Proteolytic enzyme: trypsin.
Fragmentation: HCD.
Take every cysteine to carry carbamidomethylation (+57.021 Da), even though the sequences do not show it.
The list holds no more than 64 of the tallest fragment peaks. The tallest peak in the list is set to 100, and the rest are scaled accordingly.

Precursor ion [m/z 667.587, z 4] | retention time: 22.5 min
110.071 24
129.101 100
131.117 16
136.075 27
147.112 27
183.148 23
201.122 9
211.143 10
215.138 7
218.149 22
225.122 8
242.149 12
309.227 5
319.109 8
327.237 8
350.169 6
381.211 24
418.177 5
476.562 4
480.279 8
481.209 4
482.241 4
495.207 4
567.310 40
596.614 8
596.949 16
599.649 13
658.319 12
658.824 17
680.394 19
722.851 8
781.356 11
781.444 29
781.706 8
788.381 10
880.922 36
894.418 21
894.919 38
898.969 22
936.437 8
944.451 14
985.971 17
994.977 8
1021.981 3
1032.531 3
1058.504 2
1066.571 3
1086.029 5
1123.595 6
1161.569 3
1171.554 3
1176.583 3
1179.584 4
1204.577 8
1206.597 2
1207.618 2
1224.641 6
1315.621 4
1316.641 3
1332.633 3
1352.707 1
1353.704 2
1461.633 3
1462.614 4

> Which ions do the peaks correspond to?
imm(H) at 110.071 | y_1-H2O at 129.101 | imm(Y) at 136.075 | y_1 at 147.112 | y_2-NH3 at 201.122 | b_2-NH3 at 211.143 | internal TI at 215.138 | y_2 at 218.149 | b_3-H2O at 309.227 | b_3 at 327.237 | internal SVY at 350.169 | y_3 at 381.211 | y_4 at 480.279 | y_5 at 567.310 | b_15+++ at 596.614 | b_15+++ 13C at 596.949 | b_10++ at 658.319 | b_10++ 13C at 658.824 | y_6 at 680.394 | y_7 at 781.444 | b_15++ at 894.418 | b_15++ 13C at 894.919 | b_17-NH3++ at 985.971 | y_10 at 1066.571 | b_19-NH3++ at 1086.029 | y_11 at 1123.595 | y_12-NH3 at 1207.618 | y_12 at 1224.641 | y_13 at 1352.707 | y_13 13C at 1353.704

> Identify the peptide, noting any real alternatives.
KVVPCRHDWHQTGGEVTISVYAK, firm